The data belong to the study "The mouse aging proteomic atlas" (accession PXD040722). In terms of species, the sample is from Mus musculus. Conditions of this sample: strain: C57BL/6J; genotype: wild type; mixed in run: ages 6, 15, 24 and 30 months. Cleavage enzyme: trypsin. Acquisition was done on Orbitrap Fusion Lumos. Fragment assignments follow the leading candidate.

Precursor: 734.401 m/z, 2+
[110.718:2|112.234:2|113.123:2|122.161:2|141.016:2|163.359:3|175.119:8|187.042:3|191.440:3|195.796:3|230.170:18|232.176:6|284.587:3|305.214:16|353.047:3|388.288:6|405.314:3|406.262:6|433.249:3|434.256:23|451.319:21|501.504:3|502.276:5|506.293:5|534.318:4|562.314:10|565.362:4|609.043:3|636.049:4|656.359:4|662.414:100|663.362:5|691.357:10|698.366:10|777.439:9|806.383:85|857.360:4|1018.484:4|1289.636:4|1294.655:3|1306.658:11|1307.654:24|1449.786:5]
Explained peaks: [(305.214, "tag ion"), (406.262, "a1"), (434.256, "b1"), (451.319, "y1"), (534.318, "a2"), (562.314, "b2"), (565.362, "y2"), (662.414, "y3"), (663.362, "a3"), (691.357, "b3"), (777.439, "y4"), (806.383, "b4")]
Sequence: (+304.21)-EQEDPNK(+304.21)
ID confidence: firm, 99%
Elemental formula: C50[13C]14H104N12[15N]4O22
Calculated monoisotopic mass: 1466.7862 Da
Matched intensity: 64%
Protein: Disheveled-associated activator of morphogenesis 2 (Daam2, Q80U19)
Organism: Mus musculus
Precursor neutral mass: 1466.787 Da
Order taken from the database: none